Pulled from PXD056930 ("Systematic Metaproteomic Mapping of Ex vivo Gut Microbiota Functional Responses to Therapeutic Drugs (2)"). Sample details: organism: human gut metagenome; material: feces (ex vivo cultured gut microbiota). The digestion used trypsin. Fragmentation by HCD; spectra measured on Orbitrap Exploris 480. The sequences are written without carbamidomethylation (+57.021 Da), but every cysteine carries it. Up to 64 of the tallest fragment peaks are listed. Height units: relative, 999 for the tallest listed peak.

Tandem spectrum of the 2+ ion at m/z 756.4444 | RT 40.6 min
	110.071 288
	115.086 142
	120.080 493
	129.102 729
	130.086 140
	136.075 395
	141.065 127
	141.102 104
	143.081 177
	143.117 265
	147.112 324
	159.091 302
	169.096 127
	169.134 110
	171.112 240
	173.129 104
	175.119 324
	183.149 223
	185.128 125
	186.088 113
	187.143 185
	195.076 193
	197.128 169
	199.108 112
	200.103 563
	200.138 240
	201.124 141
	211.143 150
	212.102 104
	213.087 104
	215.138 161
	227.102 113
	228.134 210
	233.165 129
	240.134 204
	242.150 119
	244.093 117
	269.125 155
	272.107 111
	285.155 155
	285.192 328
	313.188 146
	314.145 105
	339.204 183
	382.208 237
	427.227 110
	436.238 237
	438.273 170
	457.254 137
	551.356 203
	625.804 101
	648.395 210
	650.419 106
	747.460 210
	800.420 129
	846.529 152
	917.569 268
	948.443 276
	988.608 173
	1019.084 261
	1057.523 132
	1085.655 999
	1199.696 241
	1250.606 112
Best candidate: AAGLNPAAVVLVTSTK
Certainty: 99%
Also possible: none close
Modified residues: none | Molecular formula: C67H118N18O21 | Precursor mass error: +1.6 ppm | Backbone bonds with an ion: 11 of 15 | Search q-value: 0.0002 | Observed mass: 1510.874 Da | Stretches of unproven order: L11-V12, T13-T15
Labelled peaks:
	110.071 288 ?
	115.086 142 a2
	120.080 493 ?
	129.102 729 y1-H2O
	130.086 140 y1-NH3
	136.075 395 ?
	141.065 127 ?
	141.102 104 ?
	143.081 177 b2
	143.117 265 ?
	147.112 324 y1
	159.091 302 ?
	169.096 127 ?
	169.134 110 ?
	171.112 240 ?
	173.129 104 ?
	175.119 324 ?
	183.149 223 ?
	185.128 125 ?
	186.088 113 ?
	187.143 185 ?
	195.076 193 ?
	197.128 169 ?
	199.108 112 ?
	200.103 563 b3
	200.138 240 ?
	201.124 141 ?
	211.143 150 ?
	212.102 104 ?
	213.087 104 ?
	215.138 161 ?
	227.102 113 ?
	228.134 210 ?
	233.165 129 ?
	240.134 204 int(PAA)
	242.150 119 int(AGL)
	244.093 117 ?
	269.125 155 ?
	272.107 111 ?
	285.155 155 int(GLN)
	285.192 328 a4
	313.188 146 b4
	314.145 105 ?
	339.204 183 int(PAAV)
	382.208 237 int(GLNP)
	427.227 110 b5
	436.238 237 y4
	438.273 170 int(PAAVV)
	457.254 137 ?
	551.356 203 int(PAAVVL)
	625.804 101 ?
	648.395 210 y6
	650.419 106 ?
	747.460 210 y7
	800.420 129 ?
	846.529 152 y8
	917.569 268 y9
	948.443 276 ?
	988.608 173 y10
	1019.084 261 ?
	1057.523 132 ?
	1085.655 999 y11
	1199.696 241 y12
	1250.606 112 ?